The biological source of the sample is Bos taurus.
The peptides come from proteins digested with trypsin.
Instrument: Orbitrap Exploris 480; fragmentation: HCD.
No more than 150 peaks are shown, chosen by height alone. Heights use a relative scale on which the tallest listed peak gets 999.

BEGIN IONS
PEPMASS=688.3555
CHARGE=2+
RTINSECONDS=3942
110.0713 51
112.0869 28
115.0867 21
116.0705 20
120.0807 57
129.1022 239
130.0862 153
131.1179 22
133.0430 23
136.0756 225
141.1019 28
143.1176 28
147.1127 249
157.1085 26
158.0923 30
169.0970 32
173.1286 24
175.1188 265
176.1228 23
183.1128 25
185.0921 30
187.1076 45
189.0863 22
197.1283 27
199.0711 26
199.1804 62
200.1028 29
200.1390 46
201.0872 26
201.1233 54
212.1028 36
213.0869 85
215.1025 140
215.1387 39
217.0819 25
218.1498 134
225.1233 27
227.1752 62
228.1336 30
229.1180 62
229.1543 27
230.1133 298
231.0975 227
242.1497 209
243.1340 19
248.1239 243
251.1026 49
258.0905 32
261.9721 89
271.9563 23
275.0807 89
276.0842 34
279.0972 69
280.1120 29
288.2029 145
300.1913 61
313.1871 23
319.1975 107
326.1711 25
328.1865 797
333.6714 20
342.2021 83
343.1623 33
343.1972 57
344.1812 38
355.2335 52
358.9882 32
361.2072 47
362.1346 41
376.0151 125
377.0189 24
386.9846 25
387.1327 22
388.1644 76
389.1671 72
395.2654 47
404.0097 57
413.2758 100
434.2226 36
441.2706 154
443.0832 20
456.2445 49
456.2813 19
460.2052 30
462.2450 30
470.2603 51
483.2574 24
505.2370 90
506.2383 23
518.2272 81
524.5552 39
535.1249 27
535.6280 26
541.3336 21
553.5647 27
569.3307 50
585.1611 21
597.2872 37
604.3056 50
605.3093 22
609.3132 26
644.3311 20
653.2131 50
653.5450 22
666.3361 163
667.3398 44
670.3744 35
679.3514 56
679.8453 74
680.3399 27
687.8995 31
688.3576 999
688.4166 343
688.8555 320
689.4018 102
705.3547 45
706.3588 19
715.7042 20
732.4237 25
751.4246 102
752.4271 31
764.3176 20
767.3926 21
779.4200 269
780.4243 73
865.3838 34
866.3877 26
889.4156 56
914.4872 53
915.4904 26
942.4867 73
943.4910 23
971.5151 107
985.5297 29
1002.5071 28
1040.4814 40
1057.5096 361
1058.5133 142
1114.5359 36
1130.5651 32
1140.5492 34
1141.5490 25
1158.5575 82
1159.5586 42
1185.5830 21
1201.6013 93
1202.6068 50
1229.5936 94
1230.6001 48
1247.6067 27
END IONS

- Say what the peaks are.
  112.0869: imm R-NH3 | 120.0807: imm F | 129.1022: y1-H2O | 130.0862: y1-NH3 | 136.0756: imm Y | 147.1127: y1 | 200.1390: y2-H2O | 201.1233: y2-NH3 | 218.1498: y2 | 319.1975: y3 | 333.6714: b6++ | 434.2226: y4 | 462.2450: b4 | 597.2872: y5 | 609.3132: b5 | 666.3361: b6 | 667.3398: b6 M+1 | 679.3514: precursor-H2O++ | 679.8453: precursor-NH3++ | 688.3576: precursor++ | 688.8555: precursor++ M+1 | 751.4246: a7 | 752.4271: a7 M+1 | 767.3926: y7 | 779.4200: b7 | 780.4243: b7 M+1 | 914.4872: a8 | 915.4904: a8 M+1 | 942.4867: b8 | 943.4910: b8 M+1 | 1040.4814: b9-NH3 | 1057.5096: b9 | 1058.5133: b9 M+1 | 1130.5651: a10 | 1140.5492: b10-H2O | 1141.5490: b10-H2O M+1 | 1158.5575: b10 | 1159.5586: b10 M+1 | 1201.6013: a11 | 1202.6068: a11 M+1 | 1229.5936: b11 | 1230.6001: b11 M+1

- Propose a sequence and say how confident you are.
  RAAYFGIYDTAK (prob. 0.99)

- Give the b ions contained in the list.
  b4, b5, b6, b7, b8, b9, b10 and b11.

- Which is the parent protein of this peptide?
  ADP/ATP translocase 2 (SLC25A5, Q8SQH5), residues 188 to 199; it is shared, with other genes numbering 2.

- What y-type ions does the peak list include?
  y1, y2, y3, y4, y5 and y7.